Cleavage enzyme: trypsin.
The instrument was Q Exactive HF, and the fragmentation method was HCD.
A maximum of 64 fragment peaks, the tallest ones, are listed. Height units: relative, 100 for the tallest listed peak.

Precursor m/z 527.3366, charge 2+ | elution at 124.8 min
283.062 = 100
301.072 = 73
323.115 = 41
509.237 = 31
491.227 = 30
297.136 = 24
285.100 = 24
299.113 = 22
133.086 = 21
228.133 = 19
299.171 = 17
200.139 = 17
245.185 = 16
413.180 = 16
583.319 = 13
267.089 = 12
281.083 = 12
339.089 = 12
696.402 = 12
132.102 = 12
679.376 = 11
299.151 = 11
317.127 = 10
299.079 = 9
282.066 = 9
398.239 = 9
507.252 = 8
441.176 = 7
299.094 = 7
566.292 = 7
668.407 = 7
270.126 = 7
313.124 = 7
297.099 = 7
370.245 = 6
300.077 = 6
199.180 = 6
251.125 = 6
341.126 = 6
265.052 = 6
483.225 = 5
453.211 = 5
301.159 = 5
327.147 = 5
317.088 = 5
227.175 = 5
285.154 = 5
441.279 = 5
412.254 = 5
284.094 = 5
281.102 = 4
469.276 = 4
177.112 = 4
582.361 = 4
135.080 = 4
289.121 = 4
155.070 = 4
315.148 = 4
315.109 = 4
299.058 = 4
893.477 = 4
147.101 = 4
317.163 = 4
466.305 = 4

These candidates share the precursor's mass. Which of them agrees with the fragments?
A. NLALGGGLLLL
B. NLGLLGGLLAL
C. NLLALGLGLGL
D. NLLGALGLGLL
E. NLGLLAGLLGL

Answer: A
The b and y ions that match come to 8 for A, 4 for B, 4 for C, 6 for D and 5 for E.

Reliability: secure
Matched peaks:
y1: 132.102
a2: 200.139
y2-H2O: 227.175
b2: 228.133
y2: 245.185
b3: 299.171
b4: 412.254
a5: 441.279
b5: 469.276
b7-NH3: 566.292
b7: 583.319
a8: 668.407
b8-NH3: 679.376
b8: 696.402